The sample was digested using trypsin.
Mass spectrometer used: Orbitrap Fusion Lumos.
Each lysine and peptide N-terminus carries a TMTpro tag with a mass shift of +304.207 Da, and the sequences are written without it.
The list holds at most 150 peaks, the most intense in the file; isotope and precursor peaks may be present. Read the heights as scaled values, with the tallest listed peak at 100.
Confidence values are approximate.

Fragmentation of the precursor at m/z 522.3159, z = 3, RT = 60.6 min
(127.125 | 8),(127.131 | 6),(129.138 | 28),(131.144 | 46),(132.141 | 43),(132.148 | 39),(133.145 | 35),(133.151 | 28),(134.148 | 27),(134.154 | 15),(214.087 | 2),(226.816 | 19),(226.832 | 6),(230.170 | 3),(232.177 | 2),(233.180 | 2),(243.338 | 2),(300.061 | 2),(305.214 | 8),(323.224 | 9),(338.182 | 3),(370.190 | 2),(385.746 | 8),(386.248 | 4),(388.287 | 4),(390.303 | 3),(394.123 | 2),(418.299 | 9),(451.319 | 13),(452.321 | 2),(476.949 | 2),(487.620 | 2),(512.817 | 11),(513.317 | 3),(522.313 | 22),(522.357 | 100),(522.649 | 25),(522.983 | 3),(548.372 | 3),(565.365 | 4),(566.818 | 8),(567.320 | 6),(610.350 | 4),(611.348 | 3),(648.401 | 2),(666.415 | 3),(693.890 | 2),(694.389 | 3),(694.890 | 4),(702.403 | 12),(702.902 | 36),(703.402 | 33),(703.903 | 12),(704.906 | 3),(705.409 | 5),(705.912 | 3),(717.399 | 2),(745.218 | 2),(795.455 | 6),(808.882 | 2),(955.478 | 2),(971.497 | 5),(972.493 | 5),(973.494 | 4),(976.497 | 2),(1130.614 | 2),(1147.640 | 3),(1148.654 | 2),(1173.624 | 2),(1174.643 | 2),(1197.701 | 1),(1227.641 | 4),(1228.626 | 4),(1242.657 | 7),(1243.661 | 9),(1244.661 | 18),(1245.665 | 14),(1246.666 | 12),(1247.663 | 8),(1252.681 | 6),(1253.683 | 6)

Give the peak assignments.
451.319 y1 +K, 385.746 y3++ +YR, 1147.640 y6 +FTE, 418.299 b1 +I, 565.365 b2 +F, 666.415 b3 +T, 795.455 b4 +E, 1130.614 y6-NH3, 648.401 b3-H2O, 390.303 a1, 522.313 prec+++, 305.214 tag ion, 127.125 tag reporter, 127.131 tag reporter, 129.138 tag reporter, 131.144 tag reporter, 132.141 tag reporter, 132.148 tag reporter, 133.145 tag reporter, 133.151 tag reporter, 134.148 tag reporter, 134.154 tag reporter, 386.248 y3++ M+1, 452.321 y1 M+1, 522.649 prec+++ M+1, 522.983 prec+++ M+2

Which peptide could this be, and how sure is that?
IFTEYRK
Probability correct: 90%

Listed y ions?
y1, y3 and y6.